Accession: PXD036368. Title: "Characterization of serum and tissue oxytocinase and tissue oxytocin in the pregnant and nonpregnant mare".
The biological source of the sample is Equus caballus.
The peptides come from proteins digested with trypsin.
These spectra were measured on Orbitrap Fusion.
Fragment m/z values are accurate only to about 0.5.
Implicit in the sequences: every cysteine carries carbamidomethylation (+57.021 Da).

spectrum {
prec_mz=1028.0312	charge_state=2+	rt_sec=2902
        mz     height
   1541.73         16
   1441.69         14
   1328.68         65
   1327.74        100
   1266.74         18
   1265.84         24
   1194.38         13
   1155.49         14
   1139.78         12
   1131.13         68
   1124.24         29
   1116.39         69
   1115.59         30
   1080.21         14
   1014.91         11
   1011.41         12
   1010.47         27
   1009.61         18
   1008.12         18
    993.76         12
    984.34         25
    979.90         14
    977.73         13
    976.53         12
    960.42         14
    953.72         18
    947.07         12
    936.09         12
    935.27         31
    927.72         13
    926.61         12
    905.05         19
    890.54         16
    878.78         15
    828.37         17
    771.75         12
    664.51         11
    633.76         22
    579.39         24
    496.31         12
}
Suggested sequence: ADLTITLPDGYSFKFPNR (confidence 90%)
Modifications: none; Chemical formula: C95H143N23O28; Monoisotopic mass: 2054.0473 Da; Precursor mass error: +0.3 ppm; Bonds covered: 5 of 17; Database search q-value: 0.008; Order taken from the database: A1-D2, T4-I5, T6-L7, P8-D9, G10-R18
Annotation:
mz,ion
1327.74,y11+
1328.68,y11+ iso1
935.27,y16++
1115.59,y9+
1541.73,y13+
878.78,y15++
496.31,b5-H2O+
771.75,y13++
664.51,y11++